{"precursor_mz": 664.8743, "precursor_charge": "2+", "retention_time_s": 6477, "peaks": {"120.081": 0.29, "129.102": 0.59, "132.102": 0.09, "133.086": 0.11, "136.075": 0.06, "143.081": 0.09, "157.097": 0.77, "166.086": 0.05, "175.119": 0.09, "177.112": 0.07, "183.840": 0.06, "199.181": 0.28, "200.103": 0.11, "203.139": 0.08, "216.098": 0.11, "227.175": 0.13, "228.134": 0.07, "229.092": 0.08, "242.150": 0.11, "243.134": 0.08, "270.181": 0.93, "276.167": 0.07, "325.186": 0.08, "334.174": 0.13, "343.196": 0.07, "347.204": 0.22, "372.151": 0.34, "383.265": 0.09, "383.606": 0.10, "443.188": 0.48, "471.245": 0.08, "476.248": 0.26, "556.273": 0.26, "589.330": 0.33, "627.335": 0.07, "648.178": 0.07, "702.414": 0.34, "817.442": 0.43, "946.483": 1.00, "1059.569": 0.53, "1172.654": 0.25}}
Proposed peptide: (carb)-IIIEDLLEATR, 0.85
Modifications: carbamylation on the N-terminus
Monoisotopic mass: 1327.7347 Da
Precursor error: -0.5 ppm
Explained intensity: 70%
Backbone bonds with an ion: 10 of 10
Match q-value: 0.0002
From protein: Stalled ribosome sensor GCN1 (GCN1, Q92616)
Labelled peaks: 129.102 [a1+]; 157.097 [b1+]; 175.119 [y1+]; 199.181 [internal II-CO]; 227.175 [internal II]; 243.134 [internal IE]; 270.181 [b2+]; 276.167 [y2+]; 343.196 [y6-NH3++]; 347.204 [y3+]; 383.265 [b3+]; 471.245 [internal IIED]; 476.248 [y4+]; 589.330 [y5+]; 627.335 [b5+]; 702.414 [y6+]; 817.442 [y7+]; 946.483 [y8+]; 1059.569 [y9+]; 1172.654 [y10+]

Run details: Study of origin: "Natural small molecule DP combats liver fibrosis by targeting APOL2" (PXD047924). Material from Homo sapiens was analysed. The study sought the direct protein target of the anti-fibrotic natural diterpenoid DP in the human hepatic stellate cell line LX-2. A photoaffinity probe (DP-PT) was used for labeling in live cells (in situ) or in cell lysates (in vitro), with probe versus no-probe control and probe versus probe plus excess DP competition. The sample: strain: LX-2; material: hepatic stellate cells (live-cell labeling); comparison: 10 µM DP-PT probe versus no-probe control. The digesting enzyme was trypsin. MS/MS on Q Exactive, fragmentation by HCD.